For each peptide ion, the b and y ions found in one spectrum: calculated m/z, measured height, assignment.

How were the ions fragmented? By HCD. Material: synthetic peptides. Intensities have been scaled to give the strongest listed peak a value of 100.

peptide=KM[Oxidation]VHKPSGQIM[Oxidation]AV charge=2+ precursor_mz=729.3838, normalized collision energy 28
276.1376	6	b2
336.1588	32	y3
375.2061	12	b3
449.2428	8	y4
512.2650	25	b4
561.8080	32	b10++
591.8186	5	y11++
634.3229	4	y6
635.3257	100	b11++
640.3599	61	b5
670.8443	98	b12++
721.3549	7	y7
818.4077	50	y8
946.5026	19	y9
1009.5248	9	b9
1083.5615	18	y10
1122.6088	24	b10
1182.6300	7	y11

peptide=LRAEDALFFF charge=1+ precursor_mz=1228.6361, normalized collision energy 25
470.2722	11	b4
585.2991	100	b5
656.3362	3	b6
769.4203	10	b7
916.4887	11	b8
1063.5571	25	b9

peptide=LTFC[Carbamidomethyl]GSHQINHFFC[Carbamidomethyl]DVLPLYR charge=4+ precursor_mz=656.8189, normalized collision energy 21
215.1390	10	b2
274.6632	37	y4++
331.2052	7	y5++
338.1823	2	y2
451.2664	2	y3
548.3191	100	y4
622.2680	28	b15+++
648.3011	4	b11++
655.2908	4	b16+++
661.4032	15	y5
692.9855	4	b17+++
721.8353	2	b12++
755.0227	3	y18+++
760.4716	2	y6
804.0455	51	y19+++
837.7281	21	y20+++
875.3849	4	b14++
932.8983	51	b15++
982.4326	100	b16++
1038.9746	21	b17++

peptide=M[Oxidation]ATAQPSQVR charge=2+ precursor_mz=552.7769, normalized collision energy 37
175.1190	17	y1
219.0798	43	b2
293.6690	7	y5++
320.1275	12	b3
586.3307	100	y5
714.3893	27	y6
785.4265	52	y7
886.4741	34	y8
957.5112	9	y9

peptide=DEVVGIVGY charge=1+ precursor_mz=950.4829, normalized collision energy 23
182.0812	1	y1
239.1026	1	y2
245.0768	3	b2
338.1711	8	y3
344.1452	15	b3
443.2137	14	b4
451.2551	3	y4
500.2351	42	b5
508.2766	13	y5
607.3450	14	y6
613.3192	100	b6
706.4134	2	y7
712.3876	51	b7
769.4091	17	b8

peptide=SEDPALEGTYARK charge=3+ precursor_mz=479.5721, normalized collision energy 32
147.1128	50	y1
217.0819	87	b2
332.1089	21	b3
374.2510	8	y3
412.7167	7	y7++
469.2587	17	y8++
500.1987	7	b5
504.7773	7	y9++
537.3143	14	y4
553.3036	100	y10++
610.8171	30	y11++
638.3621	14	y5
695.3835	66	y6
824.4261	70	y7
937.5101	38	y8
1008.5472	18	y9

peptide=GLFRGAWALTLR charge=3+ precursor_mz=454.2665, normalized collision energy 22
171.1128	12	b2
175.1190	6	y1
195.1290	3	y3++
251.6710	20	y4++
287.1896	6	y5++
288.2030	12	y2
301.6741	2	b6++
380.2292	8	y6++
389.2507	86	y3
394.7137	21	b7++
430.2323	30	b8++
474.2823	5	b4
486.7743	4	b9++
502.3347	95	y4
522.3091	5	y9++
531.3038	2	b5
537.2982	2	b10++
573.3719	57	y5
595.8433	100	y10++
602.3409	32	b6
759.4512	7	y6
788.4202	32	b7
859.4573	46	b8
972.5414	3	b9

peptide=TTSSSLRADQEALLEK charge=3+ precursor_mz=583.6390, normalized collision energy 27
147.1128	3	y1
203.1026	14	b2
276.1554	2	y2
389.2395	1	y3
460.2276	1	b9++
502.3235	1	y4
573.3607	1	y5
577.2828	2	b6
586.8171	1	y10++
643.3591	2	y11++
686.8752	6	y12++
702.4033	1	y6
730.3912	17	y13++
773.9072	100	y14++
824.4310	11	y15++
830.4618	1	y7
919.4479	1	b9
1016.5259	1	y9

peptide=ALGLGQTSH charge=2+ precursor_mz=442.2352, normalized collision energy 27
156.0768	24	y1
185.1284	33	b2
242.1499	28	b3
243.1088	12	y2
344.1565	14	y3
406.7167	5	y8++
472.2150	4	y4
529.2365	53	y5
642.3206	5	y6
699.3420	100	y7

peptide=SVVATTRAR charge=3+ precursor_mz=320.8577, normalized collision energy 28
175.1190	19	y1
187.1077	11	b2
246.1561	3	y2
302.6799	3	y5++
338.1985	23	y6++
387.7327	100	y7++
437.2669	6	y8++
503.3049	1	y4
604.3525	3	y5
675.3896	3	y6

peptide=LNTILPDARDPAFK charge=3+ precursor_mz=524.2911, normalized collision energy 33
147.1128	28	y1
183.1128	35	y3++
228.1343	56	b2
294.1812	33	y2
329.1819	31	b3
365.2183	4	y3
402.7218	80	y7++
442.2660	5	b4
460.2352	3	y8++
462.2711	100	y4
508.7616	84	y9++
565.3036	62	y10++
577.2980	1	y5
621.8457	12	y11++
672.3695	21	y12++
712.8802	1	b13++
729.3910	9	y13++
733.3992	1	y6
804.4363	13	y7
919.4632	3	y8
1016.5160	45	y9
1129.6000	10	y10
1242.6841	1	y11

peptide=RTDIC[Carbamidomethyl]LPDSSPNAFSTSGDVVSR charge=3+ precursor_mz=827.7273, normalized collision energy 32
175.1190	9	y1
258.1561	1	b2
262.1510	11	y2
323.6525	3	b5++
361.2194	12	y3
373.1830	17	b3
380.1945	2	b6++
460.2878	31	y4
486.2671	14	b4
529.7504	1	b9++
573.2664	2	b10++
575.3148	7	y5
621.7928	1	b11++
632.3362	33	y6
646.2977	31	b5
668.8282	20	y13++
678.8143	3	b12++
712.3442	1	y14++
714.3328	24	b13++
719.3682	45	y7
759.3818	97	b6
820.4159	48	y8
856.4346	1	b7
861.9001	4	y17++
907.4479	100	y9
918.4421	1	y18++
971.4615	30	b8
1054.5164	47	y10
1058.4935	12	b9
1125.5535	17	y11
1145.5255	56	b10
1239.5964	11	y12
1336.6492	18	y13
1356.6212	4	b12
1423.6812	1	y14
1427.6583	6	b13
1510.7133	2	y15

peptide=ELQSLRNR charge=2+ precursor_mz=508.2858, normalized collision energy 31
175.1190	44	y1
243.1339	17	b2
289.1619	21	y2
323.1932	11	y5++
371.1925	4	b3
387.2225	28	y6++
443.7645	100	y7++
458.2245	3	b4
558.3470	3	y4
645.3791	12	y5
727.4097	10	b6
773.4377	16	y6
841.4526	36	b7